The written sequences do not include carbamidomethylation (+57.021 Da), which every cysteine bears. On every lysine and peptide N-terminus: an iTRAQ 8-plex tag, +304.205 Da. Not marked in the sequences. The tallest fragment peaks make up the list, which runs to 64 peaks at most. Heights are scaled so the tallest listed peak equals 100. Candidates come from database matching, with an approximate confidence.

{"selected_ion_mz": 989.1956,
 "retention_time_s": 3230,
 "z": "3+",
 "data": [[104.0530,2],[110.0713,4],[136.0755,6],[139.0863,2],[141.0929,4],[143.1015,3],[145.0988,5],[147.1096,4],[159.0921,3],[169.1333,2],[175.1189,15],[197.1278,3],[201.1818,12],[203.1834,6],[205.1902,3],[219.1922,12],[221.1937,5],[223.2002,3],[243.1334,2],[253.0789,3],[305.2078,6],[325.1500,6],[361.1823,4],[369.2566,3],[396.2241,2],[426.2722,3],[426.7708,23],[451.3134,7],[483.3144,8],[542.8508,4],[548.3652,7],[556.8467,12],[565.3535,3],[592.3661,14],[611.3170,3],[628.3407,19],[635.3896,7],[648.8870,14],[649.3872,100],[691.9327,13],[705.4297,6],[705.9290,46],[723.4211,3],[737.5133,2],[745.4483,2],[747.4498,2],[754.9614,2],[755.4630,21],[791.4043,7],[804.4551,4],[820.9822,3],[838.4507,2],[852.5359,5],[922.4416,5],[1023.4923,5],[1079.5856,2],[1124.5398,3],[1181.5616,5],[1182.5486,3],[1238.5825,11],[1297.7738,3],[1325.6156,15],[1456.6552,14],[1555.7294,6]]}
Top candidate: KDLFANIVMSGGTTMYPGIADR
Est. probability: 0.99
Mods: only the fixed ones; Formula: C117[13C]14H213N33[15N]2O38S2; Theoretical neutral mass: 2964.5663 Da; Bond coverage: 18 of 21; Observed mass: 2964.565 Da
Annotation:
104.0530: M immonium
136.0755: Y immonium
175.1189: y1
361.1823: y3
369.2566: b1²⁺
426.7708: b2²⁺
483.3144: b3²⁺
556.8467: b4²⁺
592.3661: b5²⁺
611.3170: y6-NH3
628.3407: y6
649.3872: b6²⁺
705.9290: b7²⁺
737.5133: b1
755.4630: b8²⁺
791.4043: y7
820.9822: b9²⁺
852.5359: b2
922.4416: y8
1023.4923: y9
1079.5856: b15-NH3²⁺
1124.5398: y10
1181.5616: y11
1238.5825: y12
1297.7738: b6
1325.6156: y13
1456.6552: y14
1555.7294: y15

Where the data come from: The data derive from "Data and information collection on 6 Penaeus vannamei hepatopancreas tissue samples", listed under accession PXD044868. Taxon: Penaeus vannamei. Experimental condition: material: hepatopancreas; treatment: white spot syndrome virus infection; time: 12 h post infection. Proteins were digested with trypsin. The measurements were made on Q Exactive HF.